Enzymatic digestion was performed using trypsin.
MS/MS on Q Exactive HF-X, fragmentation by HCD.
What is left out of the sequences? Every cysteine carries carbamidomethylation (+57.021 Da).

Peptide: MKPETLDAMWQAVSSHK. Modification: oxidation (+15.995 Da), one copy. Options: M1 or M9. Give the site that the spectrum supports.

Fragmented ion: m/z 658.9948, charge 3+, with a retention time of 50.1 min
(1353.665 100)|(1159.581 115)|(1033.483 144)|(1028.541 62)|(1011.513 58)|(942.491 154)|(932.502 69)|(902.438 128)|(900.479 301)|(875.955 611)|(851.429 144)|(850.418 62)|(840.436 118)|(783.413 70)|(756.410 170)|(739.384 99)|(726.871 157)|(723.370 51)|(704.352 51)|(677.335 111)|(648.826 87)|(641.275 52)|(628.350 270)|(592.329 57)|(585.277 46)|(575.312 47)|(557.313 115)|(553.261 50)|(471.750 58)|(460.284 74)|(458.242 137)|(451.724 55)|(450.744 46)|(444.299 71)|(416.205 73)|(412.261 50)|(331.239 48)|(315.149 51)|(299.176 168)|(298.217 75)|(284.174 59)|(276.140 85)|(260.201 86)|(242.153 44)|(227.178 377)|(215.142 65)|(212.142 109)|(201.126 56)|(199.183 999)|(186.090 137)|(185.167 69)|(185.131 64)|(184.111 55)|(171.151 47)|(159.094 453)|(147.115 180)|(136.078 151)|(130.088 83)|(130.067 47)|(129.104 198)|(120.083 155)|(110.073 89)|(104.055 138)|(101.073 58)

Judged by b2 at 276.140, b7^2 at 416.205 and b8 at 902.438, the fit is to M1 and not to M9. The modification is located at M1, i.e. M(ox)KPETLDAMWQAVSSHK.

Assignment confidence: 0.99
Marked peaks:
101.07: Imm-Q
104.06: Imm-M
110.07: Imm-H
129.10: y1-18
130.09: y1-17
147.12: y1
159.09: Imm-W
212.14: b2-64
276.14: b2
284.17: y2
299.18: internal QAV
416.21: b7^2
451.72: b8^2
458.24: y4
471.75: y8^2
557.31: y5
585.28: b5-18
628.35: y6
739.38: y7-17
756.41: y7
850.42: y15^2
902.44: b8
942.49: y8
1033.48: b9
Apparently also in the isolation window: LIANIVGHMQPVEDEAIK/3 at m/z 659.70, with b2 227.18, y2 260.20, b3 298.22, y3 331.24, b4 412.26, y4 460.28, y5 575.31, y6 704.35, y8 900.48, y9 1028.54, y10 1159.58, y12 1353.67